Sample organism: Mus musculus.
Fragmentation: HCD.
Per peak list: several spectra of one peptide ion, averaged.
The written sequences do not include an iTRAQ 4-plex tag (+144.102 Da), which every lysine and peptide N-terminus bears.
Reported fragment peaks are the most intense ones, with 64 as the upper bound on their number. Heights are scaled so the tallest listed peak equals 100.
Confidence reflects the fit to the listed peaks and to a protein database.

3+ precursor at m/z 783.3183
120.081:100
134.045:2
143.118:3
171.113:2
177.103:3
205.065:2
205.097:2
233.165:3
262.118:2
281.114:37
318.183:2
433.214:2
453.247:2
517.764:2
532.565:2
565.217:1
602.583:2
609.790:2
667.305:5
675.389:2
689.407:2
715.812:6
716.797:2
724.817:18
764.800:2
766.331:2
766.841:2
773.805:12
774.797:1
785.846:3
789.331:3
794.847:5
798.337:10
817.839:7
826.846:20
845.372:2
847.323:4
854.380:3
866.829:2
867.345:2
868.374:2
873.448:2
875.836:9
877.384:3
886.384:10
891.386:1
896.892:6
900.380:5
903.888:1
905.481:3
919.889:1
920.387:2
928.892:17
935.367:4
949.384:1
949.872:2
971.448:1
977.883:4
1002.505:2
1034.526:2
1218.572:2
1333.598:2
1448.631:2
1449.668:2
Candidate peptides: {"KEES(ph)EESEDDM(ox)GFGLFD": "moderate, 70%", "KEESEES(ph)EDDM(ox)GFGLFD": "very low, 30%"}
Too few site-determining ions to place the modification firmly.
Protein: Large ribosomal subunit protein P1 (Rplp1, P47955)
What each peak is for the first candidate: imm(F) (120.081) | y2 (281.114) | b12-H3PO4^2+ (826.846) | b10-H3PO4^2+ (724.817) | b14-H3PO4^2+ (928.892) | b10^2+ (773.805) | b11-H3PO4^2+ (798.337) | b12^2+ (875.836) | b13-H3PO4^2+ (900.380) | b9-H3PO4^2+ (667.305) | b11^2+ (847.323) | b14^2+ (977.883) | int. GL-CO (143.118) | int. GF-CO (177.103) | b10-H3PO4 (1448.631) | b10-H2O^2+ (764.800) | b8-H3PO4^2+ (609.790) | int. GF (205.097) | b9-H3PO4 (1333.598) | int. GL (171.113) | b12-H2O^2+ M+1 (867.345) | b13^2+ M+1 (949.872) | b5-H3PO4 (873.448) | y1 (134.045) | int. M(ox)G (205.065) | b12-H2O^2+ (866.829) | b8-H3PO4 (1218.572) | b3 (675.389) | int. GFG (262.118) | int. FGL (318.183) | y4-H2O (433.214) | b6-H3PO4 (1002.505) | b13^2+ (949.384) | b5 (971.448)